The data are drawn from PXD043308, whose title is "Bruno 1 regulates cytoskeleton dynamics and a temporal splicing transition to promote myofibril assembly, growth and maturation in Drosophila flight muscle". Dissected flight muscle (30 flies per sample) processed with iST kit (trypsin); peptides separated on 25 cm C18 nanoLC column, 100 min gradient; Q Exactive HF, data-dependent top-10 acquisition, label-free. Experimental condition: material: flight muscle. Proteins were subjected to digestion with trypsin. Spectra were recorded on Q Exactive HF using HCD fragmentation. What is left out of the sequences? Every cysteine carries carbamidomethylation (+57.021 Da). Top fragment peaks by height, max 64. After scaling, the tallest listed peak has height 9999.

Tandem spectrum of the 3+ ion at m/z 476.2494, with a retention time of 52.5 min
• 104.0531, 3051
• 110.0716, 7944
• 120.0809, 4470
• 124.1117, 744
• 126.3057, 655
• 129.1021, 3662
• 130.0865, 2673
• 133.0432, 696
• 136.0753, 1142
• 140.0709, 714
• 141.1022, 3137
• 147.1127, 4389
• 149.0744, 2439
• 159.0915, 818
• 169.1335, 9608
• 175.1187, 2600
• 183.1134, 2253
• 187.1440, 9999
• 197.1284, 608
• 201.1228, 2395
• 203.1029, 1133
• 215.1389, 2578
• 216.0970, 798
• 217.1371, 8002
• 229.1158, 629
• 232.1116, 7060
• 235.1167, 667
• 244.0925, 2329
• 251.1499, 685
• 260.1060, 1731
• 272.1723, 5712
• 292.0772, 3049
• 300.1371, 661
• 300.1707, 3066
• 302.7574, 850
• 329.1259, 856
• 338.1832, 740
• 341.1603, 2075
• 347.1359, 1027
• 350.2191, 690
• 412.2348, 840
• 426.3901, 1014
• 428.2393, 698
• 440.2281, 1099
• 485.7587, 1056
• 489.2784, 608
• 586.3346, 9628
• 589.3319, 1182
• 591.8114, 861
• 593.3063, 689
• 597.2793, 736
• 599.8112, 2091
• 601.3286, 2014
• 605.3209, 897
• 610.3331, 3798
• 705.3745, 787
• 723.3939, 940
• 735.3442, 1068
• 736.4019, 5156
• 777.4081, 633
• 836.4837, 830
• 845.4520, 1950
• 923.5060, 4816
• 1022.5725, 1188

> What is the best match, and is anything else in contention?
{"IMCVSLHPGWVK": 0.99}

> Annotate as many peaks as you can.
104.0531 is Imm-M, 110.0716 is Imm-H, 129.1021 is y1-H2O, 130.0865 is y1-NH3, 133.0432 is Imm-C(cam), 147.1127 is y1, 159.0915 is Imm-W, 217.1371 is a2, 329.1259 is internal-CVS-H2O, 338.1832 is internal-SLH, 341.1603 is internal-PGW, 347.1359 is internal-CVS, 440.2281 is internal-PGWV, 489.2784 is y4, 586.3346 is y5, 591.8114 is y10^2, 723.3939 is y6, 836.4837 is y7, 923.5060 is y8, 1022.5725 is y9